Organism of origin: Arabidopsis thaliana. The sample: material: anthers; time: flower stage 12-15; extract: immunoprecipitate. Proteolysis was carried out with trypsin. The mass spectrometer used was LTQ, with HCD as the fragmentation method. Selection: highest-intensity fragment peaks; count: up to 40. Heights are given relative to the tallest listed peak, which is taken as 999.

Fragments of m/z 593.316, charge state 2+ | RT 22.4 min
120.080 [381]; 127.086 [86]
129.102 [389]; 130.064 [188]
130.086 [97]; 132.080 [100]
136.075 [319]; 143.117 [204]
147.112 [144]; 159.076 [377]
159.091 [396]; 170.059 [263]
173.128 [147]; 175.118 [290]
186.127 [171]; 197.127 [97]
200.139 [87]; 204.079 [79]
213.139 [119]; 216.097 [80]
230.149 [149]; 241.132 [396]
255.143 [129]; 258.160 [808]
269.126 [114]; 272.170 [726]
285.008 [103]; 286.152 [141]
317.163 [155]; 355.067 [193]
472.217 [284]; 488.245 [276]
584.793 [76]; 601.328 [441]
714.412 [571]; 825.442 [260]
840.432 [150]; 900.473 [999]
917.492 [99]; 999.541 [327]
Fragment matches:
y1: 175.118
y2: 272.170
y4: 488.245
y5: 601.328
y6: 714.412
y7: 900.473
y8: 999.541
b2: 286.152
b3: 472.217
y2-NH3: 255.143
a2: 258.160
imm(W): 159.091
Plausible peptides:
  WVE(cam)ILSEPR [strong, 90%]
Modifications: carbamidomethylation on E3
Intensity explained: 52%